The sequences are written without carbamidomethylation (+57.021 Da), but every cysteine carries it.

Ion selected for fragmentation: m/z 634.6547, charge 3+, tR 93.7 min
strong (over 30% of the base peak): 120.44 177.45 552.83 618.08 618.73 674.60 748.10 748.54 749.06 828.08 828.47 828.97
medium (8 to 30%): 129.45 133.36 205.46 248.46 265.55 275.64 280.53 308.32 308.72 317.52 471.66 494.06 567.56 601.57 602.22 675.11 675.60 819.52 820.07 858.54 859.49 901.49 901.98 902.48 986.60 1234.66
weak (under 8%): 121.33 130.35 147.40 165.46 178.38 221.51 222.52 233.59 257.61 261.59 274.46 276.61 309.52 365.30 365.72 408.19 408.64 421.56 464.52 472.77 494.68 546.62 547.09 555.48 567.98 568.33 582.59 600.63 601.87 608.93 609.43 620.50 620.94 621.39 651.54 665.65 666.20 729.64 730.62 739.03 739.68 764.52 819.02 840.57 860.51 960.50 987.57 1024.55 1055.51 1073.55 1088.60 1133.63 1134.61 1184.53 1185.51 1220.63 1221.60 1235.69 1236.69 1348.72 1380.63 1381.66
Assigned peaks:
- y1 +K, 147.40
- y2 +K, 275.64
- y4 +PV, 471.66
- y5 +E, 600.63
- y6 +E, 729.64
- y7 +E, 858.54
- y8 +K, 986.60
- y8^2, 494.06
- y9^2 +F, 567.56
- y10^2 +T, 618.08
- y11^2 +I, 674.60
- y12^2 +F, 748.10
- y13^2 +C, 828.08
- y14^2 +F, 901.49
- y14^3, 601.57
- b2 +(+43.01)-GF, 248.46
- b4 +CF, 555.48
- y1-H2O, 129.45
- y5-H2O, 582.59
- F immonium, 120.44
- y4 13C, 472.77
- y6 13C, 730.62
- y7 13C, 859.49
- y8 13C, 987.57
Likeliest peptide: (+43.01)-GFCFITFKEEEPVKK
Posterior probability: 75%
Other candidates: none found
Neutral mass: 1900.942 Da

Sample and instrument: The sample was prepared from Homo sapiens. The protease here was trypsin. The measurements used Orbitrap Fusion Lumos as the mass spectrometer and HCD for fragmentation. Fragment masses are of low resolution, good to about 0.5 m/z.